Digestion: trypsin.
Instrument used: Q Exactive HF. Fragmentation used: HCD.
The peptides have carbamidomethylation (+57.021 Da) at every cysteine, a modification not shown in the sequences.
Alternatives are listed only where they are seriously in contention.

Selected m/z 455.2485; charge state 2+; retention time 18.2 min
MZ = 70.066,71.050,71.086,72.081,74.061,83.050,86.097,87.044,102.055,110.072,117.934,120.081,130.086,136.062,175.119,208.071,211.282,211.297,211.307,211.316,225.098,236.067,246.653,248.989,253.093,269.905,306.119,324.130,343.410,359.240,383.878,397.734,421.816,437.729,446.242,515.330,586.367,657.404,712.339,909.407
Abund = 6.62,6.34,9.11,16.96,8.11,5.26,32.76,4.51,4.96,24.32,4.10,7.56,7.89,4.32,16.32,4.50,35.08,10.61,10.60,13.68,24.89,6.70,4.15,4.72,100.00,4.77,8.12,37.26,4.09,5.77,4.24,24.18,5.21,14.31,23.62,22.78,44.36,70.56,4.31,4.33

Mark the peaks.
* 72.081 = Imm-V
* 86.097 = Imm-L/I
* 110.072 = Imm-H
* 175.119 = y1+
* 225.098 = a2+
* 253.093 = b2+
* 306.119 = b3-H2O+
* 324.130 = b3+
* 359.240 = y3+
* 397.734 = y8++
* 446.242 = p-H2O++
* 515.330 = y5+
* 586.367 = y6+
* 657.404 = y7+

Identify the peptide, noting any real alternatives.
DHAAGVALR, high

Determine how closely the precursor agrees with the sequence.
Using the theoretical m/z of 455.2487, one obtains an error of -0.4 ppm.